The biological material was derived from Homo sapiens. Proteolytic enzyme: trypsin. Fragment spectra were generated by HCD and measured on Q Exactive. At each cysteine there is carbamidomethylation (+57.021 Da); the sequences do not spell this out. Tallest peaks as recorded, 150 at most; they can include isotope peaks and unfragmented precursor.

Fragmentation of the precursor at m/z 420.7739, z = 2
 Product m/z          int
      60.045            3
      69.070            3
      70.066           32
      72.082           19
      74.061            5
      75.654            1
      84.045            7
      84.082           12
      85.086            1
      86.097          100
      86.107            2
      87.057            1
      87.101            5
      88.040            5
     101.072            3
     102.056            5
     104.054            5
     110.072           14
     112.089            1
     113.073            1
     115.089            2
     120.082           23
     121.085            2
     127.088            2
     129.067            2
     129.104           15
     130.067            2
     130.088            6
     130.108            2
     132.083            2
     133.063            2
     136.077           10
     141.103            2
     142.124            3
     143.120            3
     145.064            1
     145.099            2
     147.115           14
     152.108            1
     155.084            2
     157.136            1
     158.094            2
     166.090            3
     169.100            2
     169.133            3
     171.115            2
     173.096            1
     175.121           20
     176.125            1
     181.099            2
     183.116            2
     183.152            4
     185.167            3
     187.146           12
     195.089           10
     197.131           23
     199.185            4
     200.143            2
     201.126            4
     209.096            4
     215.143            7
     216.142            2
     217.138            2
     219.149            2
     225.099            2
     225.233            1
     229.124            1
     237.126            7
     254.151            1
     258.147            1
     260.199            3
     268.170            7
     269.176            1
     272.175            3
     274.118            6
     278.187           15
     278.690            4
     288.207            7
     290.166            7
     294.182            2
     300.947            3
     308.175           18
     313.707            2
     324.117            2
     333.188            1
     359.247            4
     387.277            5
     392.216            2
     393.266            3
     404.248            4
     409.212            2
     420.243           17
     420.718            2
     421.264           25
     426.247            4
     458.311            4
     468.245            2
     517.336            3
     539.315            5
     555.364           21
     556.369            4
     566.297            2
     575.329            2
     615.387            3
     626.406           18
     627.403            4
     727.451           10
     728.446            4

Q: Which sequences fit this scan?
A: ITAPVALR
Estimated probability: 0.99

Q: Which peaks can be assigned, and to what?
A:
* 70.066 = imm(P)
* 72.082 = imm(V)
* 74.061 = imm(T)
* 86.097 = imm(L/I)
* 87.101 = imm(L/I) 13C
* 112.089 = imm(R-NH3)
* 141.103 = AP-CO internal
* 143.120 = VA-CO internal
* 145.099 = TA-CO internal
* 155.084 = TA-H2O internal
* 158.094 = y_1-NH3
* 169.100 = AP internal
* 171.115 = VA internal
* 173.096 = TA internal
* 175.121 = y_1
* 176.125 = y_1 13C
* 187.146 = a_2
* 197.131 = b_2-H2O
* 215.143 = b_2
* 268.170 = b_3-H2O
* 269.176 = b_3-H2O 13C
* 278.187 = y_5(2+)
* 278.690 = y_5(2+) 13C
* 288.207 = y_2
* 313.707 = y_6(2+)
* 359.247 = y_3
* 458.311 = y_4
* 555.364 = y_5
* 556.369 = y_5 13C
* 626.406 = y_6
* 627.403 = y_6 13C
* 727.451 = y_7